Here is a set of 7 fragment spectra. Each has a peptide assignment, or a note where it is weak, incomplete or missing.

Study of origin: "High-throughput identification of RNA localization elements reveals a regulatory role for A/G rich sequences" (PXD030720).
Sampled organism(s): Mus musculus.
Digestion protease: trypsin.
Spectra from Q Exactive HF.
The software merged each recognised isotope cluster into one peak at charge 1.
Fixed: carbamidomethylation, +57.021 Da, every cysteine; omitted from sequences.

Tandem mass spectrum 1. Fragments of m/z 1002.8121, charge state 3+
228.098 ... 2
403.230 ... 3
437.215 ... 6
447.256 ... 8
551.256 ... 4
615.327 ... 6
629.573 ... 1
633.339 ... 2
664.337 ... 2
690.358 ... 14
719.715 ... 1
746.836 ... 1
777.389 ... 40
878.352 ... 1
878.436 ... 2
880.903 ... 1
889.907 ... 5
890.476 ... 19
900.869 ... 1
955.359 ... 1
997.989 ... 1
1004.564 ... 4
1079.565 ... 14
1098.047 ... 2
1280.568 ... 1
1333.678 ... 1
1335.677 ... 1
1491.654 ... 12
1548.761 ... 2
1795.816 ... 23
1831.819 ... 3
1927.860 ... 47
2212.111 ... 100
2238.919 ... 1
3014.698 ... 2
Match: KMGQAVPAPAGAPPGGQPDYSAAWAEYYR (prob. 60%)
Peak identities:
int(PPGGQ) 437.215
b6 615.327
b12 1079.565
y12 1491.654
y17 1927.860

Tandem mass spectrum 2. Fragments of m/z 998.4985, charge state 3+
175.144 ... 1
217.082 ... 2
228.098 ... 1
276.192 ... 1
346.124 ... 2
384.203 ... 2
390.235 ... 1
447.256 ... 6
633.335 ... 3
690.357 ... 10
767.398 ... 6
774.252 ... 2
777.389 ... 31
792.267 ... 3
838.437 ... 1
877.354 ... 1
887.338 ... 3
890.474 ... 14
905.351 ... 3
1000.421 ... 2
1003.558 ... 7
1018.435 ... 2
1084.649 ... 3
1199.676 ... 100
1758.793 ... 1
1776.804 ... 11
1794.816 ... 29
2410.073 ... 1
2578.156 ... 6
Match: no reliable match

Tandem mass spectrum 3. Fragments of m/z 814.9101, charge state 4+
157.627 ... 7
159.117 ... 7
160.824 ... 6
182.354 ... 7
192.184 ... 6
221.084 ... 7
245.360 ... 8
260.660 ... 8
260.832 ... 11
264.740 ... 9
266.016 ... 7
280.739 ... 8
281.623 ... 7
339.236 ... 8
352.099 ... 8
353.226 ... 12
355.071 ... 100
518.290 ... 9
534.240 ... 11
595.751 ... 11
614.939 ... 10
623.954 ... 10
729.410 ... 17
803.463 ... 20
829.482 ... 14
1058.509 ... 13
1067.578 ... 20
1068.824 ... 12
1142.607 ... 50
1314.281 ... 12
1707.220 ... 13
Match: none found

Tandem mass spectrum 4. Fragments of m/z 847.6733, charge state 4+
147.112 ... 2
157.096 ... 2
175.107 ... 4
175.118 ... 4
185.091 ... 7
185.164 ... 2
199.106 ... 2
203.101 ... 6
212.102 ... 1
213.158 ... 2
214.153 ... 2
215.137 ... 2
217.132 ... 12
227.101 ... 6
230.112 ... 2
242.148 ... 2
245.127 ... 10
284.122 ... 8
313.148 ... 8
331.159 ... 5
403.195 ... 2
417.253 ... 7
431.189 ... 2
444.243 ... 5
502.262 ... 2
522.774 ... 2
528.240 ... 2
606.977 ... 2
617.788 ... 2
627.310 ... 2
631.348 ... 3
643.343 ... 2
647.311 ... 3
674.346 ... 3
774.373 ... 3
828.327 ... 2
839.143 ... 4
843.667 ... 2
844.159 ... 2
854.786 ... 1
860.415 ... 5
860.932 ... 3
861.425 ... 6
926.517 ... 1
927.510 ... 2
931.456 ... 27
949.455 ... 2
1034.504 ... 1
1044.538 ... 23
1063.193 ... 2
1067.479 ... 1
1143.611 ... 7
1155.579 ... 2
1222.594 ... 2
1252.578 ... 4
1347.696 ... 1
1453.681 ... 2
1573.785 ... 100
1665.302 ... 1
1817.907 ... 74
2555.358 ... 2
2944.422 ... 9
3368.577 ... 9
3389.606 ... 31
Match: TTQLIEMLHADMSVPFPEGFVIANDVDNKR (prob. 99%)
Peak identities:
a2 175.107
y1 175.118
b2-H2O 185.091
int(VI-CO) 185.164
int(PE-CO) 199.106
b2 203.101
int(TQ-H2O) 212.102
int(VI) 213.158
int(QL-CO) 214.153
int(PF-CO) 217.132
int(PE) 227.101
int(TQ) 230.112
int(QL) 242.148
int(PF) 245.127
int(PEG) 284.122
b3-H2O 313.148
b3 331.159
y3 417.253
int(FPEG) 431.189
b4 444.243
y9(2+) 522.774
int(PFPEG) 528.240
b11(2+) 627.310
y5 631.348
int(PEGFVI) 643.343
y12(2+) 674.346
y21(3+) 774.373
y7 860.415
y15(2+) 860.932
y8 931.456
y9 1044.538
y10 1143.611
y12 1347.696
b13-H2O 1453.681
y14 1573.785
y16 1817.907
y26 2944.422

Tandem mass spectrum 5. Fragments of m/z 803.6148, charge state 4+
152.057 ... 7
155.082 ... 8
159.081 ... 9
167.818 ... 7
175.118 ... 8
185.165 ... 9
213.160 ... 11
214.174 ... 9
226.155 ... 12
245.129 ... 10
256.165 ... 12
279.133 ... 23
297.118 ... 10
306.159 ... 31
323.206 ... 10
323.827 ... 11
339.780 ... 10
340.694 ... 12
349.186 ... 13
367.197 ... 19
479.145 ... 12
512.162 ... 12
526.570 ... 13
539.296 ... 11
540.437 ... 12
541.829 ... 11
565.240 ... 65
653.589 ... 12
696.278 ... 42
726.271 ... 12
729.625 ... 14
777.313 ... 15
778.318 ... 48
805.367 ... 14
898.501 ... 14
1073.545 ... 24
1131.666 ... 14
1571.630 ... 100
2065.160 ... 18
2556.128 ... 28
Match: FPPLGGGGGIGYEANPGVPPATM[Oxidation]SGSMMGSDMR (prob. 40%); alternatively FPPLGGGGGIGYEANPGVPPATMSGSM[Oxidation]MGSDMR (prob. 20%)
The doubt is over which residue is modified.
Peak identities (first sequence):
int(PG) 155.082
y1 175.118
b2 245.129
y2 306.159
int(PPAT) 367.197
y5 565.240
y6 696.278
y15-H2O(2+) 777.313
b12 1073.545
y15 1571.630

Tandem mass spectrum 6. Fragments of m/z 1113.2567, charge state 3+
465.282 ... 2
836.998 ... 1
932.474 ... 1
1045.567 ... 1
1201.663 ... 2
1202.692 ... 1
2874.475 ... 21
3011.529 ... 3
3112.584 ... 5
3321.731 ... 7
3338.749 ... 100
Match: ALAAHPWKVQVLTAGSLM[Oxidation]GVGDM[Oxidation]ISQQLVER (prob. 35%); alternatively NKPVPDQIINFYKSNYVQKFHYSRPVR (prob. 15%)
Different peptides fit this precursor.
Peak identities (first sequence):
b11 1201.663
y26 2874.475
y27 3011.529

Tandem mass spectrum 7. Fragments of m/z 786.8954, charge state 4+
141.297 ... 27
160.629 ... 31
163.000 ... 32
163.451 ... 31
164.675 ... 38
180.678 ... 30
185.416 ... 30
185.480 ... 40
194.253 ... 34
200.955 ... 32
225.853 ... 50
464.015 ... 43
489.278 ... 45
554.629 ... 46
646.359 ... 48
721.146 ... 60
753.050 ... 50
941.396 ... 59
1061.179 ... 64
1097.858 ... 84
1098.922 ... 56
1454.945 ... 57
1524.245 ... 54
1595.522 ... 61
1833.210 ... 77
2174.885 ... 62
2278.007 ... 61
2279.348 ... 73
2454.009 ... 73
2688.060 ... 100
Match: unknown